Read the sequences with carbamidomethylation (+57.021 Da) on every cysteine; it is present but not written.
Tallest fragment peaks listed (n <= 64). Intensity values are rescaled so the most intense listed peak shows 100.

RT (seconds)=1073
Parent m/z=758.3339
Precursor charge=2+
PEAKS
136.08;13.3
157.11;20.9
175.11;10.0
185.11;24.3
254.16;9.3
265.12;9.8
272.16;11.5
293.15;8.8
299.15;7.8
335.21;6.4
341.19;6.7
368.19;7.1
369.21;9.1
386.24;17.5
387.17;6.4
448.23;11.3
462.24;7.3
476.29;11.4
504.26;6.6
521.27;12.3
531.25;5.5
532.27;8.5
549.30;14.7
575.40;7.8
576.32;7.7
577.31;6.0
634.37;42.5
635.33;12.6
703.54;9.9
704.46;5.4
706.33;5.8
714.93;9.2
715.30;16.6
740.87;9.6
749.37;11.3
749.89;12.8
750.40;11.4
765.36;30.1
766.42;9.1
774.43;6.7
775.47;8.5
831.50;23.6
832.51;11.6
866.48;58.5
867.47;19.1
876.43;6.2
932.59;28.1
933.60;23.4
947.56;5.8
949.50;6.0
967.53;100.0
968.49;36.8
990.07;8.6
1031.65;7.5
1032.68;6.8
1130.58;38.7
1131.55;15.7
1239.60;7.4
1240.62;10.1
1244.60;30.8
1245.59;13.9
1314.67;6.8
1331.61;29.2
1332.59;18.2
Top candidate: SPSNYTTMGELCR
Estimated confidence: almost certain
Mods: only the fixed ones
Formula: C61H98N18O23S2
Precursor error: +2.6 ppm
Backbone bonds with an ion: 12 of 12
Source protein: Large ribosomal subunit protein uL13 (rpl13, A9A5C3)
Neutral mass: 1514.653 Da
Residues the ladder does not order: none
Marked peaks: y1 = 175.11 | y2 = 335.21 | y3 = 448.23 | y4 = 577.31 | y5 = 634.37 | y6 = 765.36 | y7 = 866.48 | y8 = 967.53 | y9 = 1130.58 | y10 = 1244.60 | y11 = 1331.61 | y12++ = 714.93 | b2 = 185.11 | b3 = 272.16 | b4 = 386.24 | b5 = 549.30 | y8-H2O = 949.50 | y11-NH3 = 1314.67 | b3-H2O = 254.16 | b4-H2O = 368.19 | b4-NH3 = 369.21 | b5-H2O = 531.25 | b5-NH3 = 532.27 | a2 = 157.11 | a5 = 521.27 | p-H2O++ = 749.37 | Y immonium = 136.08 | b4 13C = 387.17 | y5 13C = 635.33 | y6 13C = 766.42 | y7 13C = 867.47 | y8 13C = 968.49 | y9 13C = 1131.55 | y10 13C = 1245.59 | y11 13C = 1332.59

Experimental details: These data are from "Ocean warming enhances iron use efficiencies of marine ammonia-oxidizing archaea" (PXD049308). The analysed material came from Nitrosopumilus maritimus SCM1. Sample conditions: strain: SCM1; material: whole cells; medium: trace metal clean medium with 1 mM ammonia. Proteolysis was carried out with trypsin. The instrument used was Orbitrap Fusion. Fragment tolerance: 0.5 m/z.